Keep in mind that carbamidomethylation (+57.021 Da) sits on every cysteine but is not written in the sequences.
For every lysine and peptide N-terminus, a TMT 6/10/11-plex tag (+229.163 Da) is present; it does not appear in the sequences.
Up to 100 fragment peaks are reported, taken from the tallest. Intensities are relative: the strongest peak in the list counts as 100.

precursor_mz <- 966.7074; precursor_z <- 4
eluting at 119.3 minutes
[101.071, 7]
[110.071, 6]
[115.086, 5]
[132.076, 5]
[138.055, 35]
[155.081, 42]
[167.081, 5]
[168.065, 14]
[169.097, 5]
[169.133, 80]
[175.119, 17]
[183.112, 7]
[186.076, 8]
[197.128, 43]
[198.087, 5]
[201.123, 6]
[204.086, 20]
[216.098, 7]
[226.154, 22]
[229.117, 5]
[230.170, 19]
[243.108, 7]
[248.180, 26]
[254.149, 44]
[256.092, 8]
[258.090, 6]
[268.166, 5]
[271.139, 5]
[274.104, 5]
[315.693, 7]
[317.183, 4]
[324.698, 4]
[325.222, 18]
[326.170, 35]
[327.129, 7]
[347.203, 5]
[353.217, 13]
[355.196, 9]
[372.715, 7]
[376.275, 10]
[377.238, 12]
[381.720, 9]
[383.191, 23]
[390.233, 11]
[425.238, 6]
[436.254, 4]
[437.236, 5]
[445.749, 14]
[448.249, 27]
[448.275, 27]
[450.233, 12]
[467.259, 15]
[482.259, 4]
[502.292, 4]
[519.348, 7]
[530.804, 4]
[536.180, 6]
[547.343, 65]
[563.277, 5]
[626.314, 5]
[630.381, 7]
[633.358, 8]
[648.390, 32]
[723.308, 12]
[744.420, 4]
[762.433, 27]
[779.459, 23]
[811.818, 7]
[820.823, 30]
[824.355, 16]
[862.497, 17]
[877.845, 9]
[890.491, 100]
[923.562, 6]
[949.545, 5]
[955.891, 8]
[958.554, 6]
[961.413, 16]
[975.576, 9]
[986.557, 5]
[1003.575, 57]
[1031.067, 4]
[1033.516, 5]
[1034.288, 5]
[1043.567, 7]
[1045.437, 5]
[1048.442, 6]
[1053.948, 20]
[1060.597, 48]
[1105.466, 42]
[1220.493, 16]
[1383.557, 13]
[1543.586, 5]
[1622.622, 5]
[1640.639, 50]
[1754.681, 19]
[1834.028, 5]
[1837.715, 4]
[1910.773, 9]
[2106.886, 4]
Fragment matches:
175.119 y1
347.203 y3
448.249 y4
563.277 y5
723.308 y6
824.355 y7
961.413 y8
1048.442 y9
1105.466 y10
1220.493 y11
1383.557 y12
1543.586 y13
1640.639 y14
820.823 y14^2
1754.681 y15
877.845 y15^2
1910.773 y17
955.891 y17^2
2106.886 y19
1053.948 y19^2
377.238 b1
448.275 b2
547.343 b3
648.390 b4
762.433 b5
890.491 b6
1003.575 b7
1060.597 b8
1622.622 y14-H2O
811.818 y14-H2O^2
1045.437 y19-NH3^2
630.381 b4-H2O
744.420 b5-H2O
986.557 b7-NH3
1043.567 b8-NH3
519.348 a3
862.497 a6
975.576 a7
155.081 int. GP
169.097 int. AP
169.133 int. PV-CO
183.112 int. VT-H2O
197.128 int. PV
198.087 int. TN-H2O
201.123 int. VT
216.098 int. TN
229.117 int. VE
243.108 int. NQ
254.149 int. GPV
256.092 int. DSA-H2O
258.090 int. PC
268.166 int. IGP
271.139 int. GVN
274.104 int. DSA
326.170 int. PVE
353.217 int. PVGV
355.196 int. SAPV
383.191 int. GPVE
425.238 int. PVEV
467.259 int. PVGVN
536.180 int. PCYD
101.071 imm Q
110.071 imm H
230.170 whole tag
Leading candidate: FAVTNQIGPVEVDSAPVGVNPCYDGSHTCDTTAR
Match confidence: confident
Could also be: none in contention
Theoretical neutral mass: 3862.8093 Da; Error: -2.3 ppm; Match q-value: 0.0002; Precursor neutral mass: 3862.800 Da; Residues the ladder does not order: P9-A15, P16-V17, G18-V19, T32-A33

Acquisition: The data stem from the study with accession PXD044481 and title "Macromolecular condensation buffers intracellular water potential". The sample was prepared from Mus musculus. Recorded for this sample: material: primary lung fibroblasts; tmt channels: control, hypoosmotic, hyperosmotic, low temperature, high temperature (duplicates) mixed in one run. Protease: trypsin. Instrument and fragmentation method: Q Exactive, HCD.